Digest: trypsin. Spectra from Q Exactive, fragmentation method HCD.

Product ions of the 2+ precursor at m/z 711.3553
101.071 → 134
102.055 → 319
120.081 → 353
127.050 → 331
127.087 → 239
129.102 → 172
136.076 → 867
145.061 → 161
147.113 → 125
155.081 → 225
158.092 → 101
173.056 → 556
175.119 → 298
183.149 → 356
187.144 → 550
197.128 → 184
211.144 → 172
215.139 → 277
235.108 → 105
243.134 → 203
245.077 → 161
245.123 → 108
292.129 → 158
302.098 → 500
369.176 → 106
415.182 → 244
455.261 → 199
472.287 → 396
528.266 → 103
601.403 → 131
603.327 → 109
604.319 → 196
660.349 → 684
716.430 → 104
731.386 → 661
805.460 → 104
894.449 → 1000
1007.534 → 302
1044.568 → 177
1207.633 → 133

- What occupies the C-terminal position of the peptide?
  Arginine, i.e. R.

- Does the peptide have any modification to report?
  None.

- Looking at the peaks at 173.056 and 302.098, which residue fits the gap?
  Delta = 129.042; match: glutamate (E) (residue mass 129.043).

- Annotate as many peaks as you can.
  y1 +R	175.119
y4 +PIS	472.287
y5 +M	603.327
y6 +G	660.349
y7 +A	731.386
y8 +Y	894.449
y9 +L	1007.534
b2 +GD	173.056
b3 +E	302.098
b4 +L	415.182
b5 +L	528.266
y1-NH3	158.092
y2-NH3	245.123
y4-NH3	455.261
a2	145.061
PI-CO internal	183.149
PI internal	211.144
EL-CO internal	215.139
YA internal	235.108
EL internal	243.134
DE internal	245.077
YAG internal	292.129
Imm-E	102.055
Imm-Y	136.076

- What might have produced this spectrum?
  GDELLYAGMPISR
Confidence in the match: confident
Other contenders: -

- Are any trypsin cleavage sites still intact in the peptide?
  No missed sites.

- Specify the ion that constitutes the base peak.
  Peak at m/z 894.449, assigned y8: the last 8 residues (YAGMPISR), charge 1+.

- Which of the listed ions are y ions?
  y1, y4, y5, y6, y7, y8 and y9.

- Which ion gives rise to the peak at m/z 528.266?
  m/z 528.266 is identified as b5, representing the first 5 residues (GDELL), charge 1+.